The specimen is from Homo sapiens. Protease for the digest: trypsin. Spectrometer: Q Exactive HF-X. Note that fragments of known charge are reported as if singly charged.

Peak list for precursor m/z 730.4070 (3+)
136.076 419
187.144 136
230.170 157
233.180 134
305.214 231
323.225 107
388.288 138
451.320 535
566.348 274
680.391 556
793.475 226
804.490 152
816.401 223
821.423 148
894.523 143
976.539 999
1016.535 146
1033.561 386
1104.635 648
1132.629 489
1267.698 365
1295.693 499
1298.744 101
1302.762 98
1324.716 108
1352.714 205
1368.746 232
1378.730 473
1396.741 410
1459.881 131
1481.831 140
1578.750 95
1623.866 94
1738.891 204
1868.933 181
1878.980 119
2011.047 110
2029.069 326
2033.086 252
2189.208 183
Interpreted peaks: y1+ = 451.320; y2+ = 566.348; y3+ = 680.391; y4+ = 793.475; y5+ = 894.523; b4+ = 804.490; b6+ = 976.539; b7+ = 1033.561; b8+ = 1132.629; b9+ = 1295.693; b10+ = 1396.741; b12+ = 1623.866; b13+ = 1738.891; b7-NH3+ = 1016.535; b10-H2O+ = 1378.730; a8+ = 1104.635; a9+ = 1267.698; a10+ = 1368.746; precursor+ = 2189.208; Imm-Y = 136.076; tag ion = 305.214
Proposed peptide: (tmtpro)-LRTEGDGVYTLNDK(tmtpro) [high]
Mods: a TMTpro tag on the N-terminus and a TMTpro tag on K14
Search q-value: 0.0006
Neutral mass: 2188.199 Da